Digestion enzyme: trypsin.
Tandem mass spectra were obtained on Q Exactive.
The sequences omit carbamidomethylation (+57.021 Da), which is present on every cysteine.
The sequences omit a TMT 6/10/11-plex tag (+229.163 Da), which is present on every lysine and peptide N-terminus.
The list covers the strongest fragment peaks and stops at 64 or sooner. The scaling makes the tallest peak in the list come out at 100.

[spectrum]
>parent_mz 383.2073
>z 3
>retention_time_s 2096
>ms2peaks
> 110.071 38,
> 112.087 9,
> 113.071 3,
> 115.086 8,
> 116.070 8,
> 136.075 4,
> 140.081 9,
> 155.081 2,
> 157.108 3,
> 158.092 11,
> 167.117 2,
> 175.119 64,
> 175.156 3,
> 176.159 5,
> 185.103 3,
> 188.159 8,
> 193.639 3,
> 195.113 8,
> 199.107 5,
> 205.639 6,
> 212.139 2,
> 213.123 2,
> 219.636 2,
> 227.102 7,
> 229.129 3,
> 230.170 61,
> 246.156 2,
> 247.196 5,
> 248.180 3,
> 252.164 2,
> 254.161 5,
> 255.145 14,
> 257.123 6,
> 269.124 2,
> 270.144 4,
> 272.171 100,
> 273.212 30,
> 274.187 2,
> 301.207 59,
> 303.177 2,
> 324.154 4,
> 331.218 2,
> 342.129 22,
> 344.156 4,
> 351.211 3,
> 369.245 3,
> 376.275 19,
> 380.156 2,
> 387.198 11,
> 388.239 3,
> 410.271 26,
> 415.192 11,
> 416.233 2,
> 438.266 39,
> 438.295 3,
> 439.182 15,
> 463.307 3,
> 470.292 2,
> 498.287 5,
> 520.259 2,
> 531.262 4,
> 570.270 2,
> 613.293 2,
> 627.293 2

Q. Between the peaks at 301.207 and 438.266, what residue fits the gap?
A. With a residue mass of 137.059, histidine (H) matches the gap of 137.059.

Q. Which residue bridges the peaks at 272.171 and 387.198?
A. The peaks are 115.027 apart, matching aspartate (D) with residue mass 115.027.

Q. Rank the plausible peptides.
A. AHPPEDPR
Match probability: 0.95

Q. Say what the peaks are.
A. 110.071: imm H, 112.087: imm R-NH3, 157.108: y1-H2O, 158.092: y1-NH3, 167.117: internal PP-CO, 175.119: y1, 195.113: internal PP, 199.107: internal PE-CO, 219.636: b2^2, 227.102: internal PE, 230.170: cleaved tag, 254.161: y2-H2O, 255.145: y2-NH3, 272.171: y2, 273.212: a1, 301.207: b1, 324.154: internal PPE, 342.129: internal PED, 387.198: y3, 410.271: a2, 438.266: b2, 439.182: internal PPED, 613.293: y5